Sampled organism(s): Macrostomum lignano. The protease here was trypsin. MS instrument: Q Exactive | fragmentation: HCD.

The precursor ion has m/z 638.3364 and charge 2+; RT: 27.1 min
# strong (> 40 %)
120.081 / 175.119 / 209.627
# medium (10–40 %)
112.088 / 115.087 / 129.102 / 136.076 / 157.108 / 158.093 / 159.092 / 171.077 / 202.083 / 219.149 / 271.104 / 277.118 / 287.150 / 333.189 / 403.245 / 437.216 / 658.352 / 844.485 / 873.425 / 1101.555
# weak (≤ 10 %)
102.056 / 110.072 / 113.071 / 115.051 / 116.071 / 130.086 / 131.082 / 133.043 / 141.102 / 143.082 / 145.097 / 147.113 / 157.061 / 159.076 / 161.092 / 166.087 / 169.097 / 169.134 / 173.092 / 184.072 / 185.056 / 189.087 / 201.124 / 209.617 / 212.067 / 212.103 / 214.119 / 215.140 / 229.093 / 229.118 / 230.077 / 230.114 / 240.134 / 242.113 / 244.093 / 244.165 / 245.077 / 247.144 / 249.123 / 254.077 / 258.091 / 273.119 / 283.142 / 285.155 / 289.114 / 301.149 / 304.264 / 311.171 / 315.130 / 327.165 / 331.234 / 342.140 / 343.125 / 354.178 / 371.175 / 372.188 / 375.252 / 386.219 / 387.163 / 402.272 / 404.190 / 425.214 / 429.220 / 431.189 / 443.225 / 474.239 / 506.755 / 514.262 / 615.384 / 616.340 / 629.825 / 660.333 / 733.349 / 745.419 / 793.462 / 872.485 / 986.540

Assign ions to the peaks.
y1 at 175.119; y3 at 404.190; y5 at 616.340; y7 at 873.425; y7++ at 437.216; b2 at 247.144; b3 at 403.245; b5 at 660.333; b7 at 872.485; b9 at 1101.555; y1-H2O at 157.108; y1-NH3 at 158.093; y2-NH3 at 273.119; y3-NH3 at 387.163; y8-NH3++ at 506.755; b3-NH3 at 386.219; a2 at 219.149; a3 at 375.252; a7 at 844.485; precursor-NH3++ at 629.825; int(PC[Carbamidomethyl]I) at 371.175; imm R-NH3 at 112.088; imm F at 120.081; imm C(cam) at 133.043

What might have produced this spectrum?
VFRPC[Carbamidomethyl]IVNDR
Posterior probability: 98%
Close rivals: none

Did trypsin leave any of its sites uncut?
The peptide contains none.

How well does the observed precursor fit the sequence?
Computed m/z 638.3350, giving +2.2 ppm error.

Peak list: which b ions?
b2, b3, b5, b7 and b9.

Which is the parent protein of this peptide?
Uncharacterized protein (BOX15_Mlig032223g1, A0A267FXT4), residues 38 to 47 (shared; other genes: 1).